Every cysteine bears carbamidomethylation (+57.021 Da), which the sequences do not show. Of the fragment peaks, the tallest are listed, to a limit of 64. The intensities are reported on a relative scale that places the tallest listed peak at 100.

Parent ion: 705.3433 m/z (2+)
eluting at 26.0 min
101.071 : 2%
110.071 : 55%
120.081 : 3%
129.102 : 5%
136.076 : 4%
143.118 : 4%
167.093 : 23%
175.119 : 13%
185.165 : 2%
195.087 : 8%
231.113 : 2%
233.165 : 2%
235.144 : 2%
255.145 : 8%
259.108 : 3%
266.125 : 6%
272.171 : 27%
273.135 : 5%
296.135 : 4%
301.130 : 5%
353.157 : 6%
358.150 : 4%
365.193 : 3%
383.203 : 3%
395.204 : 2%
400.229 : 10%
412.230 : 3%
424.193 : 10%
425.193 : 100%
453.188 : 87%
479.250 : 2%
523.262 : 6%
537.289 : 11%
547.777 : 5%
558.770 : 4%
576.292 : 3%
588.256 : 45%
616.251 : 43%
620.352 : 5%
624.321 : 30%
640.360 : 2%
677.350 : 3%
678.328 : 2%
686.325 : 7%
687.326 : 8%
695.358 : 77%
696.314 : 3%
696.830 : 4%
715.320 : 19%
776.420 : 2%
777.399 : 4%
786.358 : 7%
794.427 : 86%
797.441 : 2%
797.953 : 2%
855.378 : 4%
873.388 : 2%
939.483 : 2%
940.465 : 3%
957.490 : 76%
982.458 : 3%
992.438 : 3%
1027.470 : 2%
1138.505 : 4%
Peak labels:
  425.193 a_4
  453.188 b_4
  794.427 y_7
  695.358 y_6
  957.490 y_8
  110.071 immonium H
  588.256 a_5
  616.251 b_5
  624.321 y_5
  272.171 y_2
  167.093 internal-GH-CO
  715.320 b_6
  175.119 y_1
  537.289 y_4
  400.229 y_3
  424.193 internal-ASHQ
  687.326 a_6
  195.087 internal-GH
  255.145 y_2-NH3
  786.358 b_7
  353.157 internal-SHQ
  266.125 internal-HQ
  273.135 internal-HY-CO
  547.777 y_9(2+)
  301.130 internal-HY
  777.399 y_7-NH3
  296.135 internal-ASH
  855.378 b_8-H2O
  696.830 precursor-NH3(2+)
  136.076 immonium Y
  1138.505 b_10
  358.150 internal-GHY
  120.081 immonium F
  383.203 y_3-NH3
  940.465 y_8-NH3
  677.350 y_6-H2O
  992.438 b_9-H2O
  576.292 y_10(2+)
  259.108 b_2
  873.388 b_8
  939.483 y_8-H2O
  101.071 immonium Q
  231.113 a_2
  776.420 y_7-H2O
  395.204 internal-VASH
  678.328 y_6-NH3
  479.250 y_8(2+)
Leading candidate: (-17.03)-QFGHYVASHQPR [99%]
Monoisotopic mass: 1408.6636 Da
Mass error: +6.0 ppm
Intensity explained: 94%
Protein match: Sarcoplasmic reticulum histidine-rich calcium-binding protein (HRC, P23327)
Organism: Homo sapiens
Precursor neutral mass: 1408.672 Da
Order taken from the database: Q1-F2

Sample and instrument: Species sampled: Homo sapiens. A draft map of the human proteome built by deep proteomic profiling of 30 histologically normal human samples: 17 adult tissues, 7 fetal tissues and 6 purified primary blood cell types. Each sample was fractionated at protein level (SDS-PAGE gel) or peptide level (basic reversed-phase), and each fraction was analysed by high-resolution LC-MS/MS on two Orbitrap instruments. Experimental condition: clinical group: histologically normal; time: adult; material: heart; extract: basic reversed-phase peptide fractionation; method: basic reversed-phase fractionation, LTQ Orbitrap Velos; fraction: 04. MS/MS fragmentation: HCD.